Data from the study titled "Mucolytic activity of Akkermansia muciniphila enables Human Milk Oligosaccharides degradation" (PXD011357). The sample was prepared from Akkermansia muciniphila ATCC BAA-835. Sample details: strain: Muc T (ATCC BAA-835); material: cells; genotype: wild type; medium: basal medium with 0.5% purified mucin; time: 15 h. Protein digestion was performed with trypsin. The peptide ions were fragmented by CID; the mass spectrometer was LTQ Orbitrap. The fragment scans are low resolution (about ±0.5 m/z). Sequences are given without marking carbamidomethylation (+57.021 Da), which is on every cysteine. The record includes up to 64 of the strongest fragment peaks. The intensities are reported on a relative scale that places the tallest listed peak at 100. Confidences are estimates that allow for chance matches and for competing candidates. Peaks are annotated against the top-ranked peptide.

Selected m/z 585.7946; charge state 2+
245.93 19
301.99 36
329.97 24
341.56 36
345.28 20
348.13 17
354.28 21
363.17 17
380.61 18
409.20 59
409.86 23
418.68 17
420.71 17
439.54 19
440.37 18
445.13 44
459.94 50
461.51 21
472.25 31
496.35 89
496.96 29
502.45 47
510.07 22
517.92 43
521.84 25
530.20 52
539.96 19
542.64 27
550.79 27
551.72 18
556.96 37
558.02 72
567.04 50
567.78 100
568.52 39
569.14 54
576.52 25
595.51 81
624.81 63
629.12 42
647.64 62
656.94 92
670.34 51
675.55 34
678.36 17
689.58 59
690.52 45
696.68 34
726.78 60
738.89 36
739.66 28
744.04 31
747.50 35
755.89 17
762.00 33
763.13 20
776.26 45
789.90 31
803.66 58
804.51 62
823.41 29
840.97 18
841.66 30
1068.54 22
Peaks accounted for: y3 +YAR at 409.20, y4 +S at 496.35, y5 +V at 595.51, y7 +DL at 823.41, b3 +EFA at 348.13, b6 +DLV at 675.55
Proposed sequence: EFADLVSYAR
Posterior probability: 99%
Modifications: none
Explained intensity: 13%
Backbone bonds with an ion: 4 of 9
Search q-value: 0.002
Species: Akkermansia muciniphila
Precursor neutral mass: 1169.575 Da